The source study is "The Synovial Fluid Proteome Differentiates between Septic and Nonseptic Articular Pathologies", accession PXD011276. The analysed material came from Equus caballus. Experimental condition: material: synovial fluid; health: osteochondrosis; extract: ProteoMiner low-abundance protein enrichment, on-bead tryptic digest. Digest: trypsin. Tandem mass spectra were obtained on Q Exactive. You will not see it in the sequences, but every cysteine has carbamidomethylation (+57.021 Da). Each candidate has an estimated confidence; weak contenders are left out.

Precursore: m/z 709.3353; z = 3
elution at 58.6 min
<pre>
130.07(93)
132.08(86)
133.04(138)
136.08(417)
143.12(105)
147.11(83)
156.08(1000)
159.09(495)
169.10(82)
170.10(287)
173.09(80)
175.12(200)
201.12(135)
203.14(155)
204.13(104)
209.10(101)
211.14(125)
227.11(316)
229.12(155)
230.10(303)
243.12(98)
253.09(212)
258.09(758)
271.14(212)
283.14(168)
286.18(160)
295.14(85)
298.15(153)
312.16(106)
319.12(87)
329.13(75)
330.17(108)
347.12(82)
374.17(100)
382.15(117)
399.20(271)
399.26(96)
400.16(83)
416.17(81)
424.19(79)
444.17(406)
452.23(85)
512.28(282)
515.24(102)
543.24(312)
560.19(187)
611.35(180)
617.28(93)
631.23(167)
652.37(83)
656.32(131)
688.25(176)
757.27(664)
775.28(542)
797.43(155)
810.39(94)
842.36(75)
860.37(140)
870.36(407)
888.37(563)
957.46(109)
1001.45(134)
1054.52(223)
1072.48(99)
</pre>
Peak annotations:
* 156.08 = y(1)+
* 258.09 = internal-PC
* 757.27 = b(7)-H2O+
* 888.37 = b(8)+
* 775.28 = b(7)+
* 159.09 = immonium W
* 870.36 = b(8)-H2O+
* 444.17 = internal-PCW
* 227.11 = y(2)+
* 543.24 = internal-PCWV
* 230.10 = internal-PC-CO
* 512.28 = y(5)+
* 399.20 = y(4)+
* 1054.52 = y(9)+
* 253.09 = b(2)+
* 560.19 = b(4)+
* 611.35 = y(6)+
* 688.25 = b(6)+
* 631.23 = b(5)+
* 286.18 = internal-LTA
* 797.43 = y(7)+
* 298.15 = y(3)+
* 860.37 = a(8)+
* 133.04 = immonium C(cam)
* 201.12 = internal-SL
* 1001.45 = b(9)+
* 656.32 = internal-PCWVL
* 382.15 = b(3)-H2O+
* 957.46 = y(8)+
* 209.10 = y(2)-H2O+
* 1072.48 = b(10)+
* 319.12 = internal-CW-CO
* 400.16 = b(3)+
* 347.12 = internal-CW
* 169.10 = internal-AP
* 173.09 = internal-TA
* 329.13 = internal-APC
Call: HDFCAGSLIAPCWVLTAAH - secure, 99%
Modifications: only the fixed ones
Formula: C95H140N26O26S2
Precursor error: -1.5 ppm
Bonds covered: 17 of 18
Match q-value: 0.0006
Protein: Coagulation factor XII (F12, F7DGR1)
Cleavage: one end was not made by the enzyme